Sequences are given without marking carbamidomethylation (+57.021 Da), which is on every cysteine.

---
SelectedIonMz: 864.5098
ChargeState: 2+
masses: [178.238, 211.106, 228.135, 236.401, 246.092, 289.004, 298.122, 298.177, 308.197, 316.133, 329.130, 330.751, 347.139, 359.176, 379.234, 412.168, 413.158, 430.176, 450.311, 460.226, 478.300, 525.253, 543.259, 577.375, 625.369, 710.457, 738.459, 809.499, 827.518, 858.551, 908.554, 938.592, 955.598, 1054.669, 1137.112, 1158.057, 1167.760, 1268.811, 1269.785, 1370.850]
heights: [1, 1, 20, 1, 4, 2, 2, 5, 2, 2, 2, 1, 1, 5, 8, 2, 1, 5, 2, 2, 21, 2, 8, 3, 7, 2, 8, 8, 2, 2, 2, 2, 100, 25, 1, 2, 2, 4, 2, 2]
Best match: INMTTIVPPLAVFLAK 99%
Theoretical neutral mass: 1727.0055 Da
Precursor error: -0.3 ppm
Share of listed intensity explained: 77%
Bond coverage: 9 of 15
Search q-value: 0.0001
Ions assigned:
478.30 y4
577.38 y5 +V
858.55 y8 +PLA
955.60 y9 +P
1054.67 y10 +V
1167.76 y11 +I
1268.81 y12 +T
228.14 b2 +IN
359.18 b3 +M
460.23 b4 +T
211.11 b2-NH3
543.26 b5-H2O
246.09 int NM
308.20 int PPL
329.13 int NMT-H2O
347.14 int NMT
379.23 int PPLA

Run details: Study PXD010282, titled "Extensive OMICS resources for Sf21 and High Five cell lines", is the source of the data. The study's record names Spodoptera frugiperda and Trichoplusia ni. Sample details: strain: High Five; material: cells; extract: tryptic peptides, high pH reversed-phase prefractionated; method: MaxQuant Andromeda peak list, HCD FTMS. Digestion was done with trypsin. The peak lists were processed by MaxQuant, which moves fragments of known charge to their 1+ m/z.